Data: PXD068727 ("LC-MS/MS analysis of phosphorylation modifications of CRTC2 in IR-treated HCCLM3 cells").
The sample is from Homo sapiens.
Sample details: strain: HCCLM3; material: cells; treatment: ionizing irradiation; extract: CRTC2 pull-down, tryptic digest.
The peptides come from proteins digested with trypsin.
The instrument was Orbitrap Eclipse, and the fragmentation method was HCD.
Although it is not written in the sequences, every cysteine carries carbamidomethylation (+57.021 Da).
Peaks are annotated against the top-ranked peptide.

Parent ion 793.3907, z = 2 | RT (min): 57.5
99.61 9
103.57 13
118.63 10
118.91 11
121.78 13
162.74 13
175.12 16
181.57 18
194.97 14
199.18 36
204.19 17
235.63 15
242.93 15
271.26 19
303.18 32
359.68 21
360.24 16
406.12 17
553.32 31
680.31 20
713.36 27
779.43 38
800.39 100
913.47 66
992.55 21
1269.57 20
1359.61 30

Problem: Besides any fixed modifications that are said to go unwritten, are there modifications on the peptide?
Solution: Negative.

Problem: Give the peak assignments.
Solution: 800.39 -> y6 | 913.47 -> y7 | 199.18 -> a2 | 303.18 -> y2 | 553.32 -> y4 | 1359.61 -> y11 | 713.36 -> y5 | 680.31 -> y11^2 | 175.12 -> y1

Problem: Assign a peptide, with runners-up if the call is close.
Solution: LLDDSEISCHIQR - firm